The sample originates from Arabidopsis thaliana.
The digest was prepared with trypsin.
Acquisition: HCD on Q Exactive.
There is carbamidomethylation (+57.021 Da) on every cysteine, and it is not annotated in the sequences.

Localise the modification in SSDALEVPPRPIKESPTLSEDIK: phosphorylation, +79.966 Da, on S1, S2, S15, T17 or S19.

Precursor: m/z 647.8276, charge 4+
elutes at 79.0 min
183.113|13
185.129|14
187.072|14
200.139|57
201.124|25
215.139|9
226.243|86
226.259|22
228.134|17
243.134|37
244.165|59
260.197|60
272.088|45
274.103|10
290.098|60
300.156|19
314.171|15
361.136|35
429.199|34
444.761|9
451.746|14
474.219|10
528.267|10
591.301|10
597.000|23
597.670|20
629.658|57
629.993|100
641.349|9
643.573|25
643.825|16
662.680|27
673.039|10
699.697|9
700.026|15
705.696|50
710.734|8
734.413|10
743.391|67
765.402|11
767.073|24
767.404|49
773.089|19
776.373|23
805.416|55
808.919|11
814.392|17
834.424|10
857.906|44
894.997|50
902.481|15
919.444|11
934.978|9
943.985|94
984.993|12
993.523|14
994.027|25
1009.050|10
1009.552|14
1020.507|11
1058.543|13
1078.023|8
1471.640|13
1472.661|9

The peptide is SSDALEVPPRPIKES[+79.9663]PTLSEDIK; the site is S15. There is a fit between y8++ at 451.746 and y8+ at 902.481 and S15, and none between y8++ at 451.746 and y8+ at 902.481 and T17. y8++ at 451.746, y5+ at 591.301 and y8+ at 902.481: consistent with S15, not with S19. Checked against b3+ at 290.098, y19+++ at 743.391 and y16++ at 943.985: S15 fits, no fit for S2.

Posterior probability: 99%
Fragment assignments: 183.113 is int. LS-H2O, 185.129 is int. AL, 187.072 is int. DA, 201.124 is int. LS, 215.139 is int. TL, 243.134 is int. LE, 260.197 is y2+, 272.088 is b3-H2O+, 274.103 is int. SDA, 290.098 is b3+, 300.156 is int. DAL, 314.171 is int. ALE, 361.136 is b4+, 429.199 is int. DALE, 451.746 is y8++, 474.219 is b5+, 528.267 is int. PTLSE, 591.301 is y5+, 629.658 is y16+++, 629.993 is y16+++ isotope, 643.573 is precursor-NH3++++, 643.825 is precursor-NH3++++ isotope, 662.680 is y17+++, 705.696 is y18+++, 743.391 is y19+++, 767.073 is y20+++, 767.404 is y20+++ isotope, 834.424 is y22+++, 894.997 is y16-H3PO4++, 902.481 is y8+, 934.978 is y16-H2O++, 943.985 is y16++, 993.523 is y17++, 994.027 is b19-H3PO4++, 1009.050 is y18-H3PO4++, 1009.552 is y18-H3PO4++ isotope, 1058.543 is b20-H3PO4++